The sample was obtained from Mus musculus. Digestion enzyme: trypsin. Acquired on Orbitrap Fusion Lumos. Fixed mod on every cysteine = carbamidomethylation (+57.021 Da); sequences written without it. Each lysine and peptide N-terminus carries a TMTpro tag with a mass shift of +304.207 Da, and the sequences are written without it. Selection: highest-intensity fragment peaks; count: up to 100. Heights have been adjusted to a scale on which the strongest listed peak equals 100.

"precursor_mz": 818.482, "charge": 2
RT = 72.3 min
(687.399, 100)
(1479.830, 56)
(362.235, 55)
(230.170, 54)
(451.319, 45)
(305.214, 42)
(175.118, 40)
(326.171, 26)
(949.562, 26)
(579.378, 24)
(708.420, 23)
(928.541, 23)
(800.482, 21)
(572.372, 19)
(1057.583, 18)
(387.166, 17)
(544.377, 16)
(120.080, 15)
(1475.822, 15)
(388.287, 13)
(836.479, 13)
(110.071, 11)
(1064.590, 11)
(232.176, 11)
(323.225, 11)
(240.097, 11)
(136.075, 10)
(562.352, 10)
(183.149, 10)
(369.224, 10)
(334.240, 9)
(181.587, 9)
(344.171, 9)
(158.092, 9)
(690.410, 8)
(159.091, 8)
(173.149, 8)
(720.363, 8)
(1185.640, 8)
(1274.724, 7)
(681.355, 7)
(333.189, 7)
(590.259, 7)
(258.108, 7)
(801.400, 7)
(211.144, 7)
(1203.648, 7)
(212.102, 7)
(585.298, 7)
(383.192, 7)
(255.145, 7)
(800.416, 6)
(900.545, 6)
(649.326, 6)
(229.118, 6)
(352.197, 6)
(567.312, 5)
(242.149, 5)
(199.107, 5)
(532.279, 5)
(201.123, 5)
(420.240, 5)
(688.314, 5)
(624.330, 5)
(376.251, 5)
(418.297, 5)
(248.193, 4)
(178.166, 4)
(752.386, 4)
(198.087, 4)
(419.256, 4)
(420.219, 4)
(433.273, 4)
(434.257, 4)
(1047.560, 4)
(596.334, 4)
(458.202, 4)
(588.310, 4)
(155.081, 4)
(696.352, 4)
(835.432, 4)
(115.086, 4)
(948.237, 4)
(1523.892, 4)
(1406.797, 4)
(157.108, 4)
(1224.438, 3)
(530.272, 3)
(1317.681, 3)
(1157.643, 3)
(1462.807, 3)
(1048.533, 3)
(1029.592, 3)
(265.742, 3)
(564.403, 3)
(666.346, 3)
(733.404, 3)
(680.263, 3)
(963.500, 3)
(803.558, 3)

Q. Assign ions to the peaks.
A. 305.21 -> intact tag, 326.17 -> internal PLD, 334.24 -> a(1), 362.24 -> b(1), 451.32 -> y(1), 544.38 -> a(3), 562.35 -> y(2)-NH3, 567.31 -> internal PLDLQ, 572.37 -> b(3), 579.38 -> y(2), 687.40 -> b(4), 690.41 -> y(3)-H2O, 696.35 -> internal PLDLQE, 708.42 -> y(3), 800.48 -> b(5), 836.48 -> y(4), 900.55 -> a(6), 928.54 -> b(6), 949.56 -> y(5), 1029.59 -> a(7), 1047.56 -> y(6)-NH3, 1057.58 -> b(7), 1064.59 -> y(6), 1157.64 -> a(8), 1185.64 -> b(8), 1274.72 -> y(8)

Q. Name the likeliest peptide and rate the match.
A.
- GPLDLQEQK, probability 0.99

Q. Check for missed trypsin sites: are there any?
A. Count: 0.

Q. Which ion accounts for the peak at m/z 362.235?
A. The signal at m/z 362.235 corresponds to b(1), namely the first residue (G), charge 1+.

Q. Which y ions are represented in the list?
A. y1, y2, y3, y4, y5, y6 and y8.

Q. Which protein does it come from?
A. Cullin-7 (Cul7, Q8VE73), residues 1501 to 1509.